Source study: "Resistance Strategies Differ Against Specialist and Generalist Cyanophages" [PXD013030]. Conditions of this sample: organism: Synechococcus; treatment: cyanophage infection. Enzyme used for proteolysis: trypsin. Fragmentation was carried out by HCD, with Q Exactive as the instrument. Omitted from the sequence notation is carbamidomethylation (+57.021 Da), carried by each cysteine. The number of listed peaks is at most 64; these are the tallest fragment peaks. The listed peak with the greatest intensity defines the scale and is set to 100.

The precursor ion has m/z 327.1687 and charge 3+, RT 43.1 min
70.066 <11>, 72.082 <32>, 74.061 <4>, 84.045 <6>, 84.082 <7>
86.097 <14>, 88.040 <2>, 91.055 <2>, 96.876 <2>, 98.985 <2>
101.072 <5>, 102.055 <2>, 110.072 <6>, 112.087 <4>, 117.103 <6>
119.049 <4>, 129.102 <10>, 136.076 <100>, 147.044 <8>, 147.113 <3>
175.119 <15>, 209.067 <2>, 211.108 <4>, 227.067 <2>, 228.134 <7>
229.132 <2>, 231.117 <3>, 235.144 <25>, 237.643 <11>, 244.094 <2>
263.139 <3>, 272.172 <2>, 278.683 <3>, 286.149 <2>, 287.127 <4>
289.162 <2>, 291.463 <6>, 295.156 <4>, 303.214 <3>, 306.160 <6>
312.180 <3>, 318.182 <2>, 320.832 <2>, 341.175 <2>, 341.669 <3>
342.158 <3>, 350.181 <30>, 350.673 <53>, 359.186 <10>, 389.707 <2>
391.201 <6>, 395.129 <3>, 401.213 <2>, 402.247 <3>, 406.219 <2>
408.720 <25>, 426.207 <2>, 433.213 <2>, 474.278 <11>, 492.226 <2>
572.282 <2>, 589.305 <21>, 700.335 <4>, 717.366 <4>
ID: YVQDGNKR
Probability: 99%
Molecular formula: C41H66N14O14 | Bond coverage: 6 of 7 | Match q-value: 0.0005 | Specificity: one end was not made by the enzyme
Peak labels: immonium V = 72.082; immonium Q-NH3 = 84.045; immonium K-NH3 = 84.082; immonium D = 88.040; immonium Q = 101.072; immonium R-NH3 = 112.087; immonium Y = 136.076; y1 = 175.119; internal-VQ = 228.134; y4-NH3++ = 229.132; a2 = 235.144; y4++ = 237.643; internal-QD = 244.094; b2 = 263.139; y5-H2O++ = 286.149; y5++ = 295.156; y2 = 303.214; y6-H2O++ = 350.181; y6-NH3++ = 350.673; y6++ = 359.186; b3 = 391.201; y7++ = 408.720; y4 = 474.278; y5-NH3 = 572.282; y5 = 589.305; y6-NH3 = 700.335; y6 = 717.366